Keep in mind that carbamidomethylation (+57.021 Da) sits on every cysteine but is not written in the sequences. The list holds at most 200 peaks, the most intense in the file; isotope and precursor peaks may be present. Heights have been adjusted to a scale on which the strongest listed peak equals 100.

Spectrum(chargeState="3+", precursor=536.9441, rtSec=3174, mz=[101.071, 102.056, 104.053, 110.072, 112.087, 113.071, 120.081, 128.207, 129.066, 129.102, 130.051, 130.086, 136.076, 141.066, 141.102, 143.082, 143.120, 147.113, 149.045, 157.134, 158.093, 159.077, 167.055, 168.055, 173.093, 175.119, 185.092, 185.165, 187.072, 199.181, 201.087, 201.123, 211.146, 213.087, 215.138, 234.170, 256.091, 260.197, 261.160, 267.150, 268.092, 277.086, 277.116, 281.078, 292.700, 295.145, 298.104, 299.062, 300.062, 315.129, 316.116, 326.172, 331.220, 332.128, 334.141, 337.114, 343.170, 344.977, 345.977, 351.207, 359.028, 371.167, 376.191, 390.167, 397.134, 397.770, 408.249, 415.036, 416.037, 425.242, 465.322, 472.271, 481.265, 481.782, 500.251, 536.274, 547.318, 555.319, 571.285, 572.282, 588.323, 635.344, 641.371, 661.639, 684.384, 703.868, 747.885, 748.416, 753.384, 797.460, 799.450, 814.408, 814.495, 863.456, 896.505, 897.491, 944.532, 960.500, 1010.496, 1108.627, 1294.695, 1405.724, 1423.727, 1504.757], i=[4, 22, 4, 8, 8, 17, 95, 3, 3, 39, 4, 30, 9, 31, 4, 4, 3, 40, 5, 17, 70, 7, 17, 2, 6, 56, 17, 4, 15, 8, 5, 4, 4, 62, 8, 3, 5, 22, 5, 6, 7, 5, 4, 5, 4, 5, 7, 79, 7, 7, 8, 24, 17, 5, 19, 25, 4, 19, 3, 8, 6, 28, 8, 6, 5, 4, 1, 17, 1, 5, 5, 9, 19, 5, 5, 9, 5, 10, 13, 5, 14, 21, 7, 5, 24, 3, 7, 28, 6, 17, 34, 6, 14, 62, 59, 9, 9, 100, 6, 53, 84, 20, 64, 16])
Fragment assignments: 175.119 y(1), 331.220 y(2), 588.323 y(5), 351.207 y(6)++, 814.495 y(7), 1108.627 y(9), 1294.695 y(11), 1423.727 y(12), 747.885 y(13)++, 315.129 b(3), 500.251 y(4)-NH3, 684.384 y(6)-NH3, 797.460 y(7)-NH3, 944.532 y(8)-NH3, 472.271 y(8)-H2O++, 1405.724 y(12)-H2O, 703.868 y(12)-NH3++, 298.104 b(3)-NH3, 158.093 a(2), 316.116 EGE internal, 334.141 GEF internal, 343.170 GER internal, 102.056 E immonium, 112.087 R-NH3 immonium, 120.081 F immonium
Interpretation: NAEGEFFIIAGERR
Conf.: confident
Competing matches: none
Molecular formula: C71H109N21O22; Calculated mass: 1607.8056 Da; Precursor error: +3.0 ppm; Share of listed intensity explained: 36%; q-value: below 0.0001; Protein: ParB/RepB/Spo0J family partition protein (parB, A0A0B7GWC7); Residues: 82-95; Observed mass: 1607.810 Da
Likely co-fragmented peptide: IPDIVM(ox)ELK (2+, m/z 537.30): 147.113 y(1), 211.146 b(2), 260.197 y(2), 326.172 b(3), 536.274 y(4), 635.344 y(5), 863.456 y(7)

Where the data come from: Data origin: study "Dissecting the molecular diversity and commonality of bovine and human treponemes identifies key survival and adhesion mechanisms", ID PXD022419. Experimental condition: material: cell pellet. Enzyme used for proteolysis: trypsin. Instrument used: Q Exactive.